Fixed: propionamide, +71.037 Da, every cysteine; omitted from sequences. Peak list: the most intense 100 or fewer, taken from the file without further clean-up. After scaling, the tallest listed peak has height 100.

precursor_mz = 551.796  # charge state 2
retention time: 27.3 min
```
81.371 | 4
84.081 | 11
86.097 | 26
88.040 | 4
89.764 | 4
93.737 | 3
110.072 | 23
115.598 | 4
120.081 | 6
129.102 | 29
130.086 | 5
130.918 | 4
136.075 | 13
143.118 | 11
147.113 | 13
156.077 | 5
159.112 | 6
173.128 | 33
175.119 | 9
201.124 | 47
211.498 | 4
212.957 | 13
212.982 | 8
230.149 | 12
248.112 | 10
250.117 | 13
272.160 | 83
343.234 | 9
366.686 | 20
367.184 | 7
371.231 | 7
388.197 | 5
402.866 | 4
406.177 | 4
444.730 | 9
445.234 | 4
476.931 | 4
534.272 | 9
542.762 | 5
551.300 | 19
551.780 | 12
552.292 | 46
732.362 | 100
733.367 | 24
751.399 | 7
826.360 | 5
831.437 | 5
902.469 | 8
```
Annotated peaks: 175.12 = y1 +R, 732.36 = y7, 366.69 = y7²⁺, 831.44 = y8 +V, 902.47 = y9 +A, 201.12 = b2 +SI, 272.16 = b3 +A, 371.23 = b4 +V, 173.13 = a2, 343.23 = a4, 86.10 = L/I immonium, 733.37 = y7 isotope
Proposed peptides:
  SIAVPGTSNTR - 0.90
Modifications: none; Intensity explained: 52%; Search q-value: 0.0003; Source protein: DNA damage inducible 1 homolog 2 (DDI2, G3MYQ6); Residues: 98-108; Precursor neutral mass: 1101.577 Da; Residues whose order the peaks leave open: S1-I2, P5-T10

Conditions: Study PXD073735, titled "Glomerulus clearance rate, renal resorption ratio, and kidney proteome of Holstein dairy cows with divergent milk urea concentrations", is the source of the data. Sample species: Bos taurus. Recorded for this sample: strain: German Holstein; material: kidney cortex and medulla; medium: total mixed ration, 15% crude protein. The proteins had been digested by trypsin. Data were collected on Q Exactive HF.